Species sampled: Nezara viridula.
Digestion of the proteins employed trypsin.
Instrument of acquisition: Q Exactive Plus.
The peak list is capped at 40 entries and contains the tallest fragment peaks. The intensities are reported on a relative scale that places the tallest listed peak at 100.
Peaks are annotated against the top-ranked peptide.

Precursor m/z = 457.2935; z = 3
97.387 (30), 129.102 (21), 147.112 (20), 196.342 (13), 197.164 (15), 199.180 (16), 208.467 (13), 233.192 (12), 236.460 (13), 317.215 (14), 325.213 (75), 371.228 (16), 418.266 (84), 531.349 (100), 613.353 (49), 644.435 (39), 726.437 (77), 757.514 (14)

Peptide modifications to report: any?
Modifications to report: none.

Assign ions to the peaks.
147.112 -> y1+ +K; 317.215 -> y3+ +GL; 418.266 -> y4+ +T; 531.349 -> y5+ +L; 644.435 -> y6+ +L; 757.514 -> y7+ +L; 371.228 -> b3+ +KEI; 613.353 -> b5+ +LE; 726.437 -> b6+ +L; 129.102 -> y1-H2O+

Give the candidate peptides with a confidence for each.
- KEILELLLTGLK, high

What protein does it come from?
glutamine--fructose-6-phosphate transaminase (isomerizing) (NEZAVI_LOCUS15056, A0A9P0MXF1), residues 17 to 28.

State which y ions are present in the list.
y1, y3, y4, y5, y6 and y7.

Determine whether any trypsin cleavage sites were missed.
The sequence shows 1: after K1.

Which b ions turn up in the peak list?
b3, b5 and b6.